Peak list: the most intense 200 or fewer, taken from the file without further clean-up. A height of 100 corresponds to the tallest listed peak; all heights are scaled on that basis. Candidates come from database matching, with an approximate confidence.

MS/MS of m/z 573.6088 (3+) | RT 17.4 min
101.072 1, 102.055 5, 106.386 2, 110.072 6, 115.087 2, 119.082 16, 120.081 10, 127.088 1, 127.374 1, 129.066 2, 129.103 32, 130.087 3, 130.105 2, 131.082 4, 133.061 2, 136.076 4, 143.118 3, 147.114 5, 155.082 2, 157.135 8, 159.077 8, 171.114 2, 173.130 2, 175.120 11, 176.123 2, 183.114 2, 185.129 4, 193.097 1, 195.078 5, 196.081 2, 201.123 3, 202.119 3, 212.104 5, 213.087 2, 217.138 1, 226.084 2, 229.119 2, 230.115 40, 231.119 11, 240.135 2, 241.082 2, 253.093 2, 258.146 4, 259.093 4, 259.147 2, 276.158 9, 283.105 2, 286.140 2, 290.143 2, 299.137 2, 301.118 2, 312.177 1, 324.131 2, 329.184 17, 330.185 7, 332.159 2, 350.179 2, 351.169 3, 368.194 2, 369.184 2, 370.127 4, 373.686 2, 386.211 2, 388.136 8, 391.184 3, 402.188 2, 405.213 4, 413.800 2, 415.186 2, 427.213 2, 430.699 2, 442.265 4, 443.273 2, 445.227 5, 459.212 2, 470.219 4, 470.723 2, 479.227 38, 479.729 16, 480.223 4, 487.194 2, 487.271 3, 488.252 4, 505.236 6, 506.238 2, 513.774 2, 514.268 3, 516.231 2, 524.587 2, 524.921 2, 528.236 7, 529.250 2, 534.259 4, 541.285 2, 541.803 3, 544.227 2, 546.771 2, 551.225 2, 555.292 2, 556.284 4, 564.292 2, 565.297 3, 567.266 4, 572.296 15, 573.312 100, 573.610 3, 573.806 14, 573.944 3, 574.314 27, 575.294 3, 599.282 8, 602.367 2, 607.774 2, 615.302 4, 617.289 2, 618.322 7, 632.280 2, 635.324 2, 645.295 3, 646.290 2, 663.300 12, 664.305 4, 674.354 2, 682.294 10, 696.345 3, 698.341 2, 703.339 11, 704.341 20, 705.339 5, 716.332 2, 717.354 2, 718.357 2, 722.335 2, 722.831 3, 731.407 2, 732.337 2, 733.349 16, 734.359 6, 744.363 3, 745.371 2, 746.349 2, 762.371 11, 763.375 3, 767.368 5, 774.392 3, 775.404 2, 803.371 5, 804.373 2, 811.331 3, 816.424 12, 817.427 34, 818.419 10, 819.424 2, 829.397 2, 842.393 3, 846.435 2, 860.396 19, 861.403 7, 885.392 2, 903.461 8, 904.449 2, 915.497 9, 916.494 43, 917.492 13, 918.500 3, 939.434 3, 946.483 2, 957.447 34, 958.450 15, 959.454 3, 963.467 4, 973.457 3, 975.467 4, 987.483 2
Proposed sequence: FKEEEVPGGFAHDEK
Estimated probability: 99%
Runners-up: none found
Modified residues: none; Formula: C77H111N19O26; Precursor mass error: +5.7 ppm; Explained intensity: 31%; Termini: one end was not made by the enzyme
Interpreted peaks: imm(E) (102.055); imm(H) (110.072); imm(F) (120.081); y1-H2O+ (129.103); y1-NH3+ (130.087); y1-H2O+ 13C (130.105); y1+ (147.114); int(PGG) (212.104); y2-H2O+ (258.146); y2+ (276.158); int(AHD) (324.131); int(EEE-H2O) (370.127); int(EEE) (388.136); y3+ (391.184); y7++ (402.188); b3+ (405.213); y8++ (430.699); y9-H2O++ (470.219); y9-H2O++ 13C (470.723); y9++ (479.227); y9++ 13C (479.729); int(KEEE) (516.231); y14+++ (524.587); y14+++ 13C (524.921); b4+ (534.259); int(PGGFAH) (567.266); parent+++ (573.610); parent+++ 13C (573.944); y5+ (599.282); b5-H2O+ (645.295); b5+ (663.300); b5+ 13C (664.305); b13++ (722.335); b13++ 13C (722.831); b6-H2O+ (744.363); b6-H2O+ 13C (745.371); y6+ (746.349); b6+ (762.371); b6+ 13C (763.375); y7+ (803.371); y7+ 13C (804.373); b7-NH3+ (842.393); y8+ (860.396); y8+ 13C (861.403); y9-H2O+ (939.434); y9+ (957.447); y9+ 13C (958.450); y9+ 13C2 (959.454)

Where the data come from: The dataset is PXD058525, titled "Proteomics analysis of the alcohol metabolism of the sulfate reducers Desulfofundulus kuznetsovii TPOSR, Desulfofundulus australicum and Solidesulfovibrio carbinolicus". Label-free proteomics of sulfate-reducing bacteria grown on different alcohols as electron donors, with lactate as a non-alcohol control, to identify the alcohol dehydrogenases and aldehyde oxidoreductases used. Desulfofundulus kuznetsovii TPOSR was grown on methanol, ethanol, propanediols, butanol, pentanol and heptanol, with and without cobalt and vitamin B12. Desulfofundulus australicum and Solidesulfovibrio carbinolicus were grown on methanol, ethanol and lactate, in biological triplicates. Cleaved with trypsin. These are HCD spectra acquired on Orbitrap Exploris 480.